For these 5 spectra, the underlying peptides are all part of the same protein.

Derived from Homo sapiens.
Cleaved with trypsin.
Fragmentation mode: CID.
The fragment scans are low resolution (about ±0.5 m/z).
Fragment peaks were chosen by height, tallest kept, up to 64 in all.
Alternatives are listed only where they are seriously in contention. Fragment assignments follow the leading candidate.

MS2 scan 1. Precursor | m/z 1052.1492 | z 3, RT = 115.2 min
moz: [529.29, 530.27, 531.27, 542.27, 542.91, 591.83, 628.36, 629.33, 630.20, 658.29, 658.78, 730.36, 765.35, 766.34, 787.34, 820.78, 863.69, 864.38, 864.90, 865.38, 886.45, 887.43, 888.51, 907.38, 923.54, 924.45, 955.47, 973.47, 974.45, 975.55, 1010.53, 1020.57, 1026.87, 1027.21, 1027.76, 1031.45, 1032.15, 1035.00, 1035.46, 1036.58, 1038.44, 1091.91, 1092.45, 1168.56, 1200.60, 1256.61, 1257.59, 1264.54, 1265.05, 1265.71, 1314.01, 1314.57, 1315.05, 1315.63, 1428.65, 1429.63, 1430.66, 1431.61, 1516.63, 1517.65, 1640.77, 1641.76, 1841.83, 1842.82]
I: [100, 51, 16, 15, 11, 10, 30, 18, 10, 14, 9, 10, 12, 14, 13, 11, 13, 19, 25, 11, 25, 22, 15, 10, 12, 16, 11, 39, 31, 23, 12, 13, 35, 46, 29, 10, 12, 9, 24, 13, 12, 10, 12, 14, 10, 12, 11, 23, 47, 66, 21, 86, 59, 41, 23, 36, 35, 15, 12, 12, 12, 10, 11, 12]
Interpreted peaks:
529.29,y4+
628.36,y5+ +V
765.35,y6+ +H
923.54,y8+ +SA
1038.44,y9+ +D
1314.57,y11+ +FE
1429.63,y12+ +D
820.78,y14++ +PI
864.38,y15++ +S
1841.83,y16+ +D
1091.91,y19++ +PWG
907.38,y24+++
730.36,b3+ +(+304.21)-MMY
787.34,b4+ +G
886.45,b5+ +V
973.47,b6+ +S
1256.61,b8+ +PW
1428.65,b10+ +GD
1264.54,b20++
1314.01,b21++ +V
1020.57,y9-H2O+
955.47,b6-H2O+
974.45,b6+ isotope
1257.59,b8+ isotope
1430.66,y12+ isotope
1842.82,y16+ isotope
Rank 1: (+304.21)-MMYGVSPWGDSPIDFEDSAHVPC(+57.02)PR (99%)

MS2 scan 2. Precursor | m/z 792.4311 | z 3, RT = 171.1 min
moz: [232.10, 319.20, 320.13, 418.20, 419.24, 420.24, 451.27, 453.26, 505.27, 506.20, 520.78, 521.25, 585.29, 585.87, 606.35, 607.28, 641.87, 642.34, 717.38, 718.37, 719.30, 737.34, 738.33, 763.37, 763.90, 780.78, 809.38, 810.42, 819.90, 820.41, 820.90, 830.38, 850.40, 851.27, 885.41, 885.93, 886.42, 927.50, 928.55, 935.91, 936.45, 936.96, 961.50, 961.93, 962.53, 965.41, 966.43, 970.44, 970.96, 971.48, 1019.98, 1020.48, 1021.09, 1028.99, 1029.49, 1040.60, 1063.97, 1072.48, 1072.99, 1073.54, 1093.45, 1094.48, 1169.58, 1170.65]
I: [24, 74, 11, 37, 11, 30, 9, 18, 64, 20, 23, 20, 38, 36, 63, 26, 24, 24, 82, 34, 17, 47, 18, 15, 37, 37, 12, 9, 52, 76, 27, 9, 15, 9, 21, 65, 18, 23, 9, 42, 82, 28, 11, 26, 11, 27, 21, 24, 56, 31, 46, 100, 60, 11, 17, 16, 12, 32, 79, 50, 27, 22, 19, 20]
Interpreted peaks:
232.10,y2+ +GR
319.20,y3+ +S
418.20,y4+ +V
505.27,y5+ +S
606.35,y6+ +T
737.34,y7+ +M
850.40,y8+ +I
965.41,y9+ +D
1093.45,y10+ +Q
830.38,y15++
420.24,b1+ +(+304.21)-D
717.38,b4+ +PSL
927.50,b6+ +PL
1040.60,b7+ +L
1169.58,b8+ +E
641.87,b9++ +L
763.90,b11++ +QD
820.41,b12++ +I
885.41,b13++ +M
936.45,b14++ +T
1028.99,b16++ +SV
1072.99,b17++ +S
419.24,y4+ isotope
506.20,y5+ isotope
607.28,y6+ isotope
718.37,b4+ isotope
738.33,y7+ isotope
851.27,y8+ isotope
928.55,b6+ isotope
966.43,y9+ isotope
1094.48,y10+ isotope
Rank 1: (+304.21)-DPSLPLLELQDIMTSVSGR (99%)

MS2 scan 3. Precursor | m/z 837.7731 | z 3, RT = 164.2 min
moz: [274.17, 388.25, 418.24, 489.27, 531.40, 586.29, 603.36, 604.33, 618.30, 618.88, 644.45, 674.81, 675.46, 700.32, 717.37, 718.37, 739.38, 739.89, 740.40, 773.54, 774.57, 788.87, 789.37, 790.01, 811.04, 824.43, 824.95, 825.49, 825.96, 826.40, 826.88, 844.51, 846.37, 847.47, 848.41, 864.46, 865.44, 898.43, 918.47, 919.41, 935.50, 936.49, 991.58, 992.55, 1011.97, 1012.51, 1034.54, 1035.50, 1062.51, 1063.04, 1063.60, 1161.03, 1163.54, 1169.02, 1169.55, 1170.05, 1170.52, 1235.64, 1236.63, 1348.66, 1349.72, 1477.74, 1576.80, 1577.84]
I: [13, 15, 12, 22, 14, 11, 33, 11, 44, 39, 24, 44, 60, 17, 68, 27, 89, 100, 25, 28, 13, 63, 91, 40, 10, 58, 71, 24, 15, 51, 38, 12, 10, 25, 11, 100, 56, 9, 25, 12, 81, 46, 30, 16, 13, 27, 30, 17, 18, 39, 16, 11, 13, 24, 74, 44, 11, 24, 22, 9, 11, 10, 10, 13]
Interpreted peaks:
274.17,y2+ +VR
388.25,y3+ +N
489.27,y4+ +T
603.36,y5+ +N
717.37,y6+ +N
864.46,y7+ +F
935.50,y8+ +A
1034.54,y9+ +V
1163.54,y10+ +E
418.24,b1+ +(+304.21)-L
531.40,b2+ +L
644.45,b3+ +L
773.54,b4+ +E
844.51,b5+ +A
991.58,b6+ +M(+15.99)
1235.64,b8+ +DE
1348.66,b9+ +L
674.81,b9++
1477.74,b10+ +E
739.89,b10++
1576.80,b11+ +V
789.37,b11++
824.43,b12++ +A
898.43,b13++ +F
1012.51,b15++ +NN
1063.04,b16++ +T
1169.55,b18++ +NV
586.29,y5-NH3+
700.32,y6-NH3+
846.37,y7-H2O+
847.47,y7-NH3+
918.47,y8-NH3+
604.33,y5+ isotope
718.37,y6+ isotope
774.57,b4+ isotope
848.41,y7-NH3+ isotope
865.44,y7+ isotope
919.41,y8-NH3+ isotope
936.49,y8+ isotope
992.55,b6+ isotope
1035.50,y9+ isotope
1236.63,b8+ isotope
Rank 1: (+304.21)-LLLEAM(+15.99)DELEVAFNNTNVR (99%)

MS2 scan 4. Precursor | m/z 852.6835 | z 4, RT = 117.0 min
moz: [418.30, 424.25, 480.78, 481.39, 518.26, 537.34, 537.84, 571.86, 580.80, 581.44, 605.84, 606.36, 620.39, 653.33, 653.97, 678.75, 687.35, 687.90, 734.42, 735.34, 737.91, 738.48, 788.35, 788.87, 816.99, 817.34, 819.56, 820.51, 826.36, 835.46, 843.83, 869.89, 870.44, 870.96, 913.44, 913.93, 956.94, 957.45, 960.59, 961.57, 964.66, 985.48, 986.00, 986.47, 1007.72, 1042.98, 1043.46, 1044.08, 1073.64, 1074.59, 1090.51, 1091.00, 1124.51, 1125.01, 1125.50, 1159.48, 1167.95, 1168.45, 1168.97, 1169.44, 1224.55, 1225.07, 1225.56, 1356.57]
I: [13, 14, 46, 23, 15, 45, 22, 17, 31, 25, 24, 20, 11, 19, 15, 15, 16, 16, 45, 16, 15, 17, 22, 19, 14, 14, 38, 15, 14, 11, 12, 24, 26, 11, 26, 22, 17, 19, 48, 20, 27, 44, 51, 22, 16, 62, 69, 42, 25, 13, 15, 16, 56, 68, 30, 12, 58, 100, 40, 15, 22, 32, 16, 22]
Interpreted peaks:
518.26,y4+
605.84,y7++ +MK(+304.21)E
687.35,y8++ +Y
737.91,y9++ +T
913.44,y12++ +SYT
957.45,y13++ +S
985.48,y14++ +G
1043.46,y15++ +D
1125.01,y16++ +Y
1168.45,y17++ +S
1225.07,y18++ +L
816.99,y18+++
418.30,b1+ +(+304.21)-L
620.39,b3+ +SD
734.42,b5+ +GG
960.59,b7+ +LL
1073.64,b8+ +L
835.46,b14++
735.34,b5+ isotope
961.57,b7+ isotope
1074.59,b8+ isotope
Rank 1: (+304.21)-LSDGGLLLSYDGSSYTTYMK(+304.21)EEVDR (99%)

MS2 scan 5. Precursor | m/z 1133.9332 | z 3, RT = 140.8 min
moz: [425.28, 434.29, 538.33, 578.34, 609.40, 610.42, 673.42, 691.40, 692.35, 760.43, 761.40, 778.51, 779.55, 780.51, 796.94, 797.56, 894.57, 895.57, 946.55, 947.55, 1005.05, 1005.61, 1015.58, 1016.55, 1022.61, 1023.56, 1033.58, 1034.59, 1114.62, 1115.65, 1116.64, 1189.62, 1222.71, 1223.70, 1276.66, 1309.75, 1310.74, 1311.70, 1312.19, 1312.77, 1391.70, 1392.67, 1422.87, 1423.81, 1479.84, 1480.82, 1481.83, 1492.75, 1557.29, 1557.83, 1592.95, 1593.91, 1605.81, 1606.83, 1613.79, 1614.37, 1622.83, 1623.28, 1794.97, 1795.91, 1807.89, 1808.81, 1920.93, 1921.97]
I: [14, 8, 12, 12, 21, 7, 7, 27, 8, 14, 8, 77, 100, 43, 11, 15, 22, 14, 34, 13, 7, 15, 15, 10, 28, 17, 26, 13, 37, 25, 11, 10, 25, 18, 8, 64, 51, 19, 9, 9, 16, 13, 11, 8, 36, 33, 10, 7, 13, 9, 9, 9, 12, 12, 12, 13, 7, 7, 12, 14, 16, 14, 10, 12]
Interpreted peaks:
425.28,y3+ +HIR
538.33,y4+ +L
609.40,y5+ +A
779.55,y7+ +GL
894.57,y8+ +D
1022.61,y9+ +Q
1222.71,y11+ +SL
1309.75,y12+ +S
1422.87,y13+ +I
1479.84,y14+ +G
1592.95,y15+ +L
796.94,y15++
1794.97,y17+ +SD
1005.05,y19++ +TL
434.29,b1+ +(+304.21)-E
578.34,b3+ +GS
691.40,b4+ +L
778.51,b5+ +S
946.55,b7+ +PA
1033.58,b8+ +S
1189.62,b10+ +VG
1276.66,b11+ +S
1391.70,b12+ +D
1492.75,b13+ +T
1605.81,b14+ +L
1807.89,b16+ +SD
1920.93,b17+ +L
1557.29,b29++
1613.79,b30++ +I
673.42,b4-H2O+
760.43,b5-H2O+
1015.58,b8-H2O+
1114.62,b9-H2O+
610.42,y5+ isotope
692.35,b4+ isotope
761.40,b5-H2O+ isotope
780.51,y7+ isotope
895.57,y8+ isotope
947.55,b7+ isotope
1016.55,b8-H2O+ isotope
1023.56,y9+ isotope
1034.59,b8+ isotope
1115.65,b9-H2O+ isotope
1223.70,y11+ isotope
1310.74,y12+ isotope
1392.67,b12+ isotope
1423.81,y13+ isotope
1480.82,y14+ isotope
1593.91,y15+ isotope
1606.83,b14+ isotope
1795.91,y17+ isotope
1808.81,b16+ isotope
1921.97,b17+ isotope
Rank 1: (+304.21)-EGSLSPASVGSDTLSDLGISSLQDGLALHIR (99%)

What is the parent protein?
Acetyl-CoA carboxylase 1 (ACACA, Q13085).